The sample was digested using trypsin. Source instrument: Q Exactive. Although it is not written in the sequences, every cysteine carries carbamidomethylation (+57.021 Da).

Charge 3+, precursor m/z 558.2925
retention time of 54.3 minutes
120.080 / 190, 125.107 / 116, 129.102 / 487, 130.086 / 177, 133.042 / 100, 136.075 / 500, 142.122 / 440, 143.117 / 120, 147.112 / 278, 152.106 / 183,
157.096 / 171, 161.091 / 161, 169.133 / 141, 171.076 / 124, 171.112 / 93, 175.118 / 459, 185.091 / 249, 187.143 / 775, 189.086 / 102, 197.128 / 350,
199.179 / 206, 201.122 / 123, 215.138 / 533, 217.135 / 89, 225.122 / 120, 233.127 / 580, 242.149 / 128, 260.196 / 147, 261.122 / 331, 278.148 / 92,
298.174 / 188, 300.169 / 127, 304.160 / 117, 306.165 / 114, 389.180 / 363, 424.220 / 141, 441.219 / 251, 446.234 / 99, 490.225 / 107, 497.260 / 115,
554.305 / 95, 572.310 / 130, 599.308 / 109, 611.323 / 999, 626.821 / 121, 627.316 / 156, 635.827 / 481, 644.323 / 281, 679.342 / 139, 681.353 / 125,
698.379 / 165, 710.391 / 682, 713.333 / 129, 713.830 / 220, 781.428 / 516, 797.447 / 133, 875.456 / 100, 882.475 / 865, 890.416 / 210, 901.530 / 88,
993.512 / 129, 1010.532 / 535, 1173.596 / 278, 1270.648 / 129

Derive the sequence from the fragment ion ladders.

The precursor has m/z 558.2925 and charge 3+, which gives a neutral mass of 1671.856 Da.

Beginning at water plus a proton (19.018), read the y ions from the C-terminus:
y1 175.118: +156.100 = R
y2 304.160: +129.042 = E
y3 441.219: +137.059 = H
y4 554.305: +113.086 = L/I
y5 611.323: +57.018 = G
y6 710.391: +99.068 = V
y7 781.428: +71.037 = A
y8 882.475: +101.047 = T
y9 1010.532: +128.057 = Q
y10 1173.596: +163.064 = Y
y11 1270.648: +97.052 = P
Subtracting the last y ion from MH+: 402.21 = a gap, not read here

Result: [402.21 Da]PYQTAVGLHER, incomplete where a mass is shown. Mass does not tell L from I, so L stands for either.

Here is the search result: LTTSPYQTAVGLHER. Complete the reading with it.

The gap of 402.21 is LTTS, calculated 402.211.
Total: 1671.858 Da calculated, 1671.856 Da from the precursor.

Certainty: 99%
Peak identities: 175.118 y(1) | 304.160 y(2) | 441.219 y(3) | 554.305 y(4) | 611.323 y(5) | 306.165 y(5)++ | 710.391 y(6) | 781.428 y(7) | 882.475 y(8) | 1010.532 y(9) | 1173.596 y(10) | 1270.648 y(11) | 635.827 y(11)++ | 679.342 y(12)++ | 215.138 b(2) | 993.512 y(9)-NH3 | 497.260 y(9)-NH3++ | 626.821 y(11)-H2O++ | 627.316 y(11)-NH3++ | 197.128 b(2)-H2O | 298.174 b(3)-H2O | 187.143 a(2) | 129.102 VG-CO internal | 143.117 AV-CO internal | 157.096 VG internal | 161.091 TS-CO internal | 171.076 TS-H2O internal | 171.112 AV internal | 185.091 SP internal | 189.086 TS internal | 233.127 PY-CO internal | 261.122 PY internal | 389.180 PYQ internal | 490.225 PYQT internal | 136.075 immonium Y